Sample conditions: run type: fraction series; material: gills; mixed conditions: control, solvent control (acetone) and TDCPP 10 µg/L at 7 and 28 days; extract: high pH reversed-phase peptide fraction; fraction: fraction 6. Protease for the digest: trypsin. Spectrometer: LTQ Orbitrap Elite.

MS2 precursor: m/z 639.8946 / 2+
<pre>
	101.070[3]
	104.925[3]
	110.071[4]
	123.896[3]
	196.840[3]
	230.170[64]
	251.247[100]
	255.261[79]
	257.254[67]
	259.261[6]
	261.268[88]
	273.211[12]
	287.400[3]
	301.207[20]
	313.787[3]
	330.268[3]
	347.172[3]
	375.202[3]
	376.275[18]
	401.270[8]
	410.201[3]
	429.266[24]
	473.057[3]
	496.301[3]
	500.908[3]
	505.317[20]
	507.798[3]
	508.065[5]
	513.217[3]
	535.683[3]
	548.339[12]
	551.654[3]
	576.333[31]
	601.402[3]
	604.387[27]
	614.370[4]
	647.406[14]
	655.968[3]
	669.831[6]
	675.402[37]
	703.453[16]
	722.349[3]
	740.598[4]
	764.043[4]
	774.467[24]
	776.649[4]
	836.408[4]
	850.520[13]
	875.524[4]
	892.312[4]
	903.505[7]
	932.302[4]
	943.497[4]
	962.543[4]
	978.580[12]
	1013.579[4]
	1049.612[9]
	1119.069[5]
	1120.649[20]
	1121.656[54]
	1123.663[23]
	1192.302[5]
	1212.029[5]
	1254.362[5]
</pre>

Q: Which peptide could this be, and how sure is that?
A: [+229.1629]-AQFVVEK[+229.1629] (confident, 99%)

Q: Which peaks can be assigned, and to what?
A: 376.275 y1, 505.317 y2, 604.387 y3, 703.453 y4, 850.520 y5, 978.580 y6, 301.207 b1, 429.266 b2, 576.333 b3, 675.402 b4, 774.467 b5, 903.505 b6, 273.211 a1, 401.270 a2, 548.339 a3, 647.406 a4, 375.202 internal-QFV, 101.070 Imm-Q, 230.170 whole tag